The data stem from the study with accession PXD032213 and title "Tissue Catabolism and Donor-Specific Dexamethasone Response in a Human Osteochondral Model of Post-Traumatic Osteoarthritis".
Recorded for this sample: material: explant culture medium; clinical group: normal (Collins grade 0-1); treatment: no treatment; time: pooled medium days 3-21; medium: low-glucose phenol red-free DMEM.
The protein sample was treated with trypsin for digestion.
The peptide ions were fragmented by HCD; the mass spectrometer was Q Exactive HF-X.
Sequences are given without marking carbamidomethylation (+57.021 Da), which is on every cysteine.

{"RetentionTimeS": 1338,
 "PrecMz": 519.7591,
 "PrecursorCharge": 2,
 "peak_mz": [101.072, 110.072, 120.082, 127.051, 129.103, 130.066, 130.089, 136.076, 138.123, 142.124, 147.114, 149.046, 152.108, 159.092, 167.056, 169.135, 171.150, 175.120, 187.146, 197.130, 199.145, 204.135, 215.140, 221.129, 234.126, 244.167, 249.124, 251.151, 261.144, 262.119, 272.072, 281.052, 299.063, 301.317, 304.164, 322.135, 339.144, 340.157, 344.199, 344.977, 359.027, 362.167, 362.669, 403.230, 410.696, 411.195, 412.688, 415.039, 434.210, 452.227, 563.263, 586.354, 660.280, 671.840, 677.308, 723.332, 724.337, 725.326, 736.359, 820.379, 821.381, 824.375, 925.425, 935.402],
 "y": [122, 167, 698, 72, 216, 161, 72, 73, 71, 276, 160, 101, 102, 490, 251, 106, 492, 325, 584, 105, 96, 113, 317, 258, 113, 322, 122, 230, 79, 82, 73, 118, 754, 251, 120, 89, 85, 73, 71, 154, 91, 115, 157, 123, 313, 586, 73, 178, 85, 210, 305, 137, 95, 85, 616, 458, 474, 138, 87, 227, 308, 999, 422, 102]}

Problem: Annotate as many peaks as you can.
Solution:
- 120.082: Imm-F
- 175.120: y1
- 187.146: a2
- 197.130: b2-H2O
- 215.140: b2
- 304.164: y2
- 344.199: b3-H2O
- 403.230: y3
- 412.688: y6²⁺
- 563.263: y4
- 660.280: y5-NH3
- 677.308: y5
- 824.375: y6
- 925.425: y7

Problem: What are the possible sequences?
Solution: LTFNCVER (confidence 99%)

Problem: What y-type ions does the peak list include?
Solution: y1, y2, y3, y4, y5, y6 and y7.

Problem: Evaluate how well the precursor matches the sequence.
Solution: The error is +7.0 ppm relative to the theoretical m/z of 519.7555.